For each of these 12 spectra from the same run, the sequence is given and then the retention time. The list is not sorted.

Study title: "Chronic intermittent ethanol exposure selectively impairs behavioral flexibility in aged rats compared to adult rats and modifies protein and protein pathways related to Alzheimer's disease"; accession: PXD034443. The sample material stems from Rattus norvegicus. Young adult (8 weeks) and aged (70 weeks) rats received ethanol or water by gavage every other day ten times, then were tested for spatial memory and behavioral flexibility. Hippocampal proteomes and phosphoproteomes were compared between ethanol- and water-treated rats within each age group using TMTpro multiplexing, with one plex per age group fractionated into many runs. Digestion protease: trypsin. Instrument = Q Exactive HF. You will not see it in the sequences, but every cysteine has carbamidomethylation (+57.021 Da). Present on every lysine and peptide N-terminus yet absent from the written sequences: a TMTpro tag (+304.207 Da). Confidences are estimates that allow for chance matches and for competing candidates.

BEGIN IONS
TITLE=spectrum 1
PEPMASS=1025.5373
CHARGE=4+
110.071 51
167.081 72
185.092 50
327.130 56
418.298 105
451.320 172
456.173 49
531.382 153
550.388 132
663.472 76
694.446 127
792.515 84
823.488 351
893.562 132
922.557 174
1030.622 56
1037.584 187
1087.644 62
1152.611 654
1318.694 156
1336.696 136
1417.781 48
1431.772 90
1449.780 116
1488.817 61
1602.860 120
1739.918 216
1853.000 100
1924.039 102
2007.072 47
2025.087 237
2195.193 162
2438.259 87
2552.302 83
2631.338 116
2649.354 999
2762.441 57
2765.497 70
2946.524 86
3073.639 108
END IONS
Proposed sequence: IIYEVDDPSLPNDEGITALHNAVCAGHTEIVK (confidence 99%)
Assigned peaks: 451.32 -> y1; 550.39 -> y2; 663.47 -> y3; 792.52 -> y4; 893.56 -> y5; 1030.62 -> y6; 1087.64 -> y7; 1417.78 -> y10; 1488.82 -> y11; 1602.86 -> y12; 1739.92 -> y13; 1853.00 -> y14; 1924.04 -> y15; 2025.09 -> y16; 2195.19 -> y18; 418.30 -> b1; 531.38 -> b2; 694.45 -> b3; 823.49 -> b4; 922.56 -> b5; 1037.58 -> b6; 1152.61 -> b7; 1336.70 -> b9; 1449.78 -> b10; 2007.07 -> y16-H2O; 1431.77 -> b10-H2O; 167.08 -> PS-H2O internal; 185.09 -> PS internal; 327.13 -> PND internal; 456.17 -> PNDE internal; 110.07 -> Imm-H
Eluted at 83.5 min

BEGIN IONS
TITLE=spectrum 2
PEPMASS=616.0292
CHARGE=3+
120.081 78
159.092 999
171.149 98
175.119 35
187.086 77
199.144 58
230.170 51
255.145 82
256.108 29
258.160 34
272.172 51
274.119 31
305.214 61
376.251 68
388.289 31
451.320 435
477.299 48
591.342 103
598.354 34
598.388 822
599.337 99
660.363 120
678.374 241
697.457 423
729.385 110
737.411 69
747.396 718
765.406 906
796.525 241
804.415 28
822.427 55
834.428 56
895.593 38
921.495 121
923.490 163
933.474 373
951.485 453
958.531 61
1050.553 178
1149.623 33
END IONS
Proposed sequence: ATNSSWVVVFK (confidence 99%)
Assigned peaks: 451.32 -> y1; 598.39 -> y2; 697.46 -> y3; 796.53 -> y4; 895.59 -> y5; 376.25 -> b1; 477.30 -> b2; 591.34 -> b3; 678.37 -> b4; 765.41 -> b5; 951.49 -> b6; 1050.55 -> b7; 1149.62 -> b8; 660.36 -> b4-H2O; 747.40 -> b5-H2O; 933.47 -> b6-H2O; 737.41 -> a5; 923.49 -> a6; 171.15 -> VV-CO internal; 199.14 -> VV internal; 256.11 -> SW-H2O internal; 274.12 -> SW internal; 120.08 -> Imm-F; 159.09 -> Imm-W; 305.21 -> cleaved tag
Eluted at 82.8 min

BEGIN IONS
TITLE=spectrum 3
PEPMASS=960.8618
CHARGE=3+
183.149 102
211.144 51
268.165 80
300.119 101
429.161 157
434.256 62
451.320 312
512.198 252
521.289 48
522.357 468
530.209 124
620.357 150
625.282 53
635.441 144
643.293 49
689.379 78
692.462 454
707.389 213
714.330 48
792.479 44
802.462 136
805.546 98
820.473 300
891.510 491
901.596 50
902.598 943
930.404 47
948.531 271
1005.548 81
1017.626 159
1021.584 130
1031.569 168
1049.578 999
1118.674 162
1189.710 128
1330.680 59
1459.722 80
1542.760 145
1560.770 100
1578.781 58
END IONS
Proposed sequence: ESVSLAGTPSDETLATDPLGLAK (confidence 99%)
Assigned peaks: 451.32 -> y1; 522.36 -> y2; 635.44 -> y3; 692.46 -> y4; 805.55 -> y5; 902.60 -> y6; 1017.63 -> y7; 1118.67 -> y8; 1189.71 -> y9; 434.26 -> b1; 521.29 -> b2; 620.36 -> b3; 707.39 -> b4; 820.47 -> b5; 891.51 -> b6; 948.53 -> b7; 1049.58 -> b8; 1578.78 -> b13; 689.38 -> b4-H2O; 802.46 -> b5-H2O; 1031.57 -> b8-H2O; 1330.68 -> b11-H2O; 1459.72 -> b12-H2O; 1560.77 -> b13-H2O; 792.48 -> a5; 1021.58 -> a8; 183.15 -> PL-CO internal; 211.14 -> PL internal; 268.17 -> PLG internal; 300.12 -> PSD internal; 429.16 -> PSDE internal; 530.21 -> PSDET internal; 643.29 -> PSDETL internal
Eluted at 89.0 min

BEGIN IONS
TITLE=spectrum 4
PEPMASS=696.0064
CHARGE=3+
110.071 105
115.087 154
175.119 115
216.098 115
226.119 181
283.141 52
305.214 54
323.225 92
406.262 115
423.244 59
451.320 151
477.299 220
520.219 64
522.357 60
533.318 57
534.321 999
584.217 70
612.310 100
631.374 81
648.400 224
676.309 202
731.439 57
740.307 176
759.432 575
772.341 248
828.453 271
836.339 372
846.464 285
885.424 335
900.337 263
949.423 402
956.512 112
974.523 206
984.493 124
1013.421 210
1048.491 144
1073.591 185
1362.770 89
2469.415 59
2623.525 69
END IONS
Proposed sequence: TAGPQSQVLCGVM(ox)M(ox)DR (confidence 99%)
Assigned peaks: 175.12 -> y1; 584.22 -> y4; 740.31 -> y6; 900.34 -> y7; 1013.42 -> y8; 406.26 -> b1; 477.30 -> b2; 534.32 -> b3; 631.37 -> b4; 759.43 -> b5; 846.46 -> b6; 974.52 -> b7; 1073.59 -> b8; 520.22 -> y4-CH4SO; 676.31 -> y6-CH4SO; 836.34 -> y7-CH4SO; 949.42 -> y8-CH4SO; 1048.49 -> y9-CH4SO; 828.45 -> b6-H2O; 956.51 -> b7-H2O; 731.44 -> a5; 216.10 -> QS internal; 226.12 -> PQ internal; 283.14 -> GPQ internal; 305.21 -> cleaved tag
Eluted at 48.8 min

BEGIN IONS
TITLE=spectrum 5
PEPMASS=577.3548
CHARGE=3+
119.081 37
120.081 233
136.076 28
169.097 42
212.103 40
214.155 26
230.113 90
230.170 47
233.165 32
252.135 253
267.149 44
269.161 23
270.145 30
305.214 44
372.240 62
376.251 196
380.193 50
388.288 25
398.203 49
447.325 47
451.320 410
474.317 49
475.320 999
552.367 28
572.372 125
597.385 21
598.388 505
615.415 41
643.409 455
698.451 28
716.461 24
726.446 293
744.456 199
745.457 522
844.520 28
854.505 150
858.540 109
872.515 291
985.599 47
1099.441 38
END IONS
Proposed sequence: AVPATQIFFK (confidence 99%)
Assigned peaks: 451.32 -> y1; 598.39 -> y2; 745.46 -> y3; 858.54 -> y4; 376.25 -> b1; 475.32 -> b2; 572.37 -> b3; 643.41 -> b4; 744.46 -> b5; 872.52 -> b6; 985.60 -> b7; 726.45 -> b5-H2O; 854.51 -> b6-H2O; 447.33 -> a2; 615.42 -> a4; 716.46 -> a5; 844.52 -> a6; 169.10 -> PA internal; 212.10 -> TQ-H2O internal; 230.11 -> TQ internal; 252.14 -> PAT-H2O internal; 270.15 -> PAT internal; 398.20 -> PATQ internal; 120.08 -> Imm-F; 305.21 -> cleaved tag
Eluted at 81.9 min

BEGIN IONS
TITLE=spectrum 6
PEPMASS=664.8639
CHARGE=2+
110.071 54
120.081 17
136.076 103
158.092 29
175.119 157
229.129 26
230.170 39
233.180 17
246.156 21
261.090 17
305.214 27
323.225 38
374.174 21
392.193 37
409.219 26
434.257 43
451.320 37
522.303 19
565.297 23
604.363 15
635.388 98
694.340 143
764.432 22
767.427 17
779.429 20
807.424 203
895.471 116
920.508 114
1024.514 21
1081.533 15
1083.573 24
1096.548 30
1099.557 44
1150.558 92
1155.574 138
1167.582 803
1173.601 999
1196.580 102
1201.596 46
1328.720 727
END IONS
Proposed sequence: EMELIYAR (confidence 99%)
Assigned peaks: 175.12 -> y1; 246.16 -> y2; 409.22 -> y3; 522.30 -> y4; 635.39 -> y5; 764.43 -> y6; 895.47 -> y7; 434.26 -> b1; 565.30 -> b2; 694.34 -> b3; 807.42 -> b4; 920.51 -> b5; 1083.57 -> b6; 158.09 -> y1-NH3; 229.13 -> y2-NH3; 392.19 -> y3-NH3; 779.43 -> a4; 1328.72 -> precursor; 374.17 -> MEL internal; 136.08 -> Imm-Y; 305.21 -> cleaved tag
Eluted at 62.4 min

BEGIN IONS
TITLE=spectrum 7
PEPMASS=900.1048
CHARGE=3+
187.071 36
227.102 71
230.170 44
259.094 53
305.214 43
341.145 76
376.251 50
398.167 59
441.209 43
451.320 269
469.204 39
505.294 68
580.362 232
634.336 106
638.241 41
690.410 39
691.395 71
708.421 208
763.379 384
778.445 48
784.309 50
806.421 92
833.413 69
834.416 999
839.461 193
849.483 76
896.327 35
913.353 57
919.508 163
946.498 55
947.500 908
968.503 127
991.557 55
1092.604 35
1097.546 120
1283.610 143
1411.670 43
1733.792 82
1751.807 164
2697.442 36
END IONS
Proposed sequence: AEEEAIPENGAGEEEMQEK (confidence 99%)
Assigned peaks: 451.32 -> y1; 580.36 -> y2; 708.42 -> y3; 839.46 -> y4; 968.50 -> y5; 1097.55 -> y6; 1283.61 -> y8; 1411.67 -> y10; 1751.81 -> y13; 376.25 -> b1; 505.29 -> b2; 634.34 -> b3; 763.38 -> b4; 834.42 -> b5; 947.50 -> b6; 690.41 -> y3-H2O; 691.40 -> y3-NH3; 1733.79 -> y13-H2O; 806.42 -> a5; 919.51 -> a6; 187.07 -> GE internal; 227.10 -> PE internal; 259.09 -> EE internal; 341.15 -> PEN internal; 398.17 -> PENG internal; 469.20 -> PENGA internal; 305.21 -> cleaved tag
Eluted at 52.8 min

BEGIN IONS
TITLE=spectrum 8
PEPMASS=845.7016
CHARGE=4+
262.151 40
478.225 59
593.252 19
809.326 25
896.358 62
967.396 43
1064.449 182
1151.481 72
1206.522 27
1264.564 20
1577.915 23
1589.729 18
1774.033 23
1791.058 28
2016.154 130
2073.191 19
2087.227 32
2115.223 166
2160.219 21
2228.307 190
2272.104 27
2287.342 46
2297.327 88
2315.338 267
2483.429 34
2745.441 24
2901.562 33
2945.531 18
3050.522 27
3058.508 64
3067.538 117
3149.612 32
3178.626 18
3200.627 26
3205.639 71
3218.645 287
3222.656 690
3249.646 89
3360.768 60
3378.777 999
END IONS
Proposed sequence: EKLETTQRPVPEVLSPASSEDSESR (confidence 99%)
Assigned peaks: 262.15 -> y2; 478.23 -> y4; 593.25 -> y5; 809.33 -> y7; 896.36 -> y8; 967.40 -> y9; 1064.45 -> y10; 1151.48 -> y11; 1264.56 -> y12; 1589.73 -> y15; 2272.10 -> y21; 1791.06 -> b10; 1577.92 -> b8-NH3; 1774.03 -> b10-NH3
Eluted at 50.3 min

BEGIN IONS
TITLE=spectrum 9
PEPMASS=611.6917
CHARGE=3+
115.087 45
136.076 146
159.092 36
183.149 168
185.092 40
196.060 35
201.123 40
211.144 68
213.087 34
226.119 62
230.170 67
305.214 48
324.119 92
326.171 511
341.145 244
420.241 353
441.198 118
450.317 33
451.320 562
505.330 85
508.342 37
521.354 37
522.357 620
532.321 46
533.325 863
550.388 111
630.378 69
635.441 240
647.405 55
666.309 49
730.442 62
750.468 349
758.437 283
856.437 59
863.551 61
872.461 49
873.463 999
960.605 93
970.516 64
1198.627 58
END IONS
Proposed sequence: DLPQDPLDLAK (confidence 99%)
Assigned peaks: 451.32 -> y1; 522.36 -> y2; 635.44 -> y3; 750.47 -> y4; 863.55 -> y5; 960.61 -> y6; 420.24 -> b1; 533.33 -> b2; 630.38 -> b3; 758.44 -> b4; 873.46 -> b5; 970.52 -> b6; 1198.63 -> b8; 856.44 -> b5-NH3; 505.33 -> a2; 730.44 -> a4; 183.15 -> LP-CO internal; 185.09 -> DP-CO internal; 211.14 -> LP internal; 213.09 -> DP internal; 226.12 -> PQ internal; 326.17 -> DPL internal; 341.15 -> PQD internal; 441.20 -> DPLD internal; 666.31 -> PQDPLD internal; 305.21 -> cleaved tag
Eluted at 80.8 min

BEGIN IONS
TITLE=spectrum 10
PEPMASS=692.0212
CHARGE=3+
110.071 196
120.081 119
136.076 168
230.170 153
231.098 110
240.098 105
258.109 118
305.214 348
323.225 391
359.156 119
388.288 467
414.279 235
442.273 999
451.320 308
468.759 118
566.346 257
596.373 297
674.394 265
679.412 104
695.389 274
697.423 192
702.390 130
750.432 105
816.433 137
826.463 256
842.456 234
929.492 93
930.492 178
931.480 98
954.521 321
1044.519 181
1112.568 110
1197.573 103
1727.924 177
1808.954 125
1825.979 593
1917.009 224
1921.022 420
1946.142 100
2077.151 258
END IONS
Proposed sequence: HPYNNNTSFEDK (confidence 99%)
Assigned peaks: 451.32 -> y1; 566.35 -> y2; 695.39 -> y3; 842.46 -> y4; 929.49 -> y5; 442.27 -> b1; 702.39 -> b3; 816.43 -> b4; 1044.52 -> b6; 414.28 -> a1; 674.39 -> a3; 110.07 -> Imm-H; 120.08 -> Imm-F; 136.08 -> Imm-Y; 305.21 -> cleaved tag
Eluted at 34.0 min

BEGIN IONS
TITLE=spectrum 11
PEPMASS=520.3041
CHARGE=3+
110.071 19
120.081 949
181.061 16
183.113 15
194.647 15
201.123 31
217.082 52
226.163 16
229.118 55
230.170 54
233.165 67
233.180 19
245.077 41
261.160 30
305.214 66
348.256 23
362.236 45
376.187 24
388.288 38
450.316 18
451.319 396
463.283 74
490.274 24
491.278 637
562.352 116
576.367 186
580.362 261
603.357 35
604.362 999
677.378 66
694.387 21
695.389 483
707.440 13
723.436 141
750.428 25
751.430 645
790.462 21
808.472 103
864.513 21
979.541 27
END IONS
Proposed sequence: GEIFLDEK (confidence 99%)
Assigned peaks: 451.32 -> y1; 226.16 -> y1++; 580.36 -> y2; 695.39 -> y3; 808.47 -> y4; 362.24 -> b1; 491.28 -> b2; 604.36 -> b3; 751.43 -> b4; 864.51 -> b5; 979.54 -> b6; 562.35 -> y2-H2O; 677.38 -> y3-H2O; 790.46 -> y4-H2O; 463.28 -> a2; 576.37 -> a3; 723.44 -> a4; 201.12 -> LD-CO internal; 217.08 -> DE-CO internal; 229.12 -> LD internal; 233.17 -> IF-CO internal; 245.08 -> DE internal; 261.16 -> IF internal; 376.19 -> FLD internal; 120.08 -> Imm-F; 305.21 -> cleaved tag
Eluted at 67.5 min

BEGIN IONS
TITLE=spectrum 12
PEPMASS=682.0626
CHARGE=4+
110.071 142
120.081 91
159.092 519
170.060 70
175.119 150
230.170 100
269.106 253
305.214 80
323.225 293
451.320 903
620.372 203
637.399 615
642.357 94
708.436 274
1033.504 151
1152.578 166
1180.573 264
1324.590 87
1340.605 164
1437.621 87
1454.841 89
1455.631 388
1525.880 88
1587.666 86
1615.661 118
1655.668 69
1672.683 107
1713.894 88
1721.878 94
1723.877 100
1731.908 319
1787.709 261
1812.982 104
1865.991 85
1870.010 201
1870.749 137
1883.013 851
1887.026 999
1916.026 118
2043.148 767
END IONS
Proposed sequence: MHTSTGGGFCDCGDTEAWK (confidence 99%)
Assigned peaks: 451.32 -> y1; 637.40 -> y2; 708.44 -> y3; 1033.50 -> b8; 1180.57 -> b9; 1340.61 -> b10; 1455.63 -> b11; 1615.66 -> b12; 1672.68 -> b13; 1787.71 -> b14; 620.37 -> y2-NH3; 1437.62 -> b11-H2O; 1870.75 -> b15-H2O; 1152.58 -> a9; 1587.67 -> a12; 110.07 -> Imm-H; 120.08 -> Imm-F; 159.09 -> Imm-W; 305.21 -> cleaved tag
Eluted at 41.1 min